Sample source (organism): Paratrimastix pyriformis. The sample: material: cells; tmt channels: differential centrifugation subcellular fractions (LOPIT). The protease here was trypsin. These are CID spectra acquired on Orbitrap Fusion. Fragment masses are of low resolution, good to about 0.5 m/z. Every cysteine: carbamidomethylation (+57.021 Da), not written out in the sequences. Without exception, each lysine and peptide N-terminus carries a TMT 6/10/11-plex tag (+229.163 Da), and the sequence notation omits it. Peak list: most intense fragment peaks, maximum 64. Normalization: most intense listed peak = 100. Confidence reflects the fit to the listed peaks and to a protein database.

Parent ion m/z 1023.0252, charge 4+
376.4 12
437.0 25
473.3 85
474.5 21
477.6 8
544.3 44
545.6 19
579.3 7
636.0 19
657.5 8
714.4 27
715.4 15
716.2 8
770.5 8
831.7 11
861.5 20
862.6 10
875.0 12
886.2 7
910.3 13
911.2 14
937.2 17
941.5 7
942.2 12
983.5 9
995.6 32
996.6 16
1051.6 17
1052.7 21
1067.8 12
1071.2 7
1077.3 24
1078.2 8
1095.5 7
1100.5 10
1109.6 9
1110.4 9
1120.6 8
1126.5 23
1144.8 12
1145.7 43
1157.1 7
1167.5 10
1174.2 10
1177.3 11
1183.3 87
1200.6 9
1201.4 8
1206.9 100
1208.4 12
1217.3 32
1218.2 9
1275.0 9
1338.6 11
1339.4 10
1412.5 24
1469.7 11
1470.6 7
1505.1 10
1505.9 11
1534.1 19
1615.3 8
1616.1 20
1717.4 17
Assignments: y1+ 376.4, y2+ 473.3, y3+ 544.3, y4+ 657.5, y5+ 714.4, y6+ 861.5, b4++ 437.0, b7++ 579.3, b8++ 636.0, b9++ 716.2, b11++ 831.7, b12++ 875.0, b13++ 910.3, b15++ 995.6, b17++ 1109.6, b18++ 1167.5, b21++ 1338.6, b23++ 1469.7, b24++ 1505.1, y19-H2O++ 1126.5, b17-H2O++ 1100.5, a5+ 941.5, y2+ isotope 474.5, y5+ isotope 715.4, y6+ isotope 862.6
Matches:
  EVGKPGMICCASAGLLDDVDQFDAGYFGIAPK: 99%
Modified residues: only the fixed ones
Formula: C173[13C]12H289N40[15N]3O54S3
Theoretical neutral mass: 4088.0666 Da
Mass error: +1.2 ppm
Explained intensity: 40%
Bonds covered: 19 of 31
Measured neutral mass: 4088.072 Da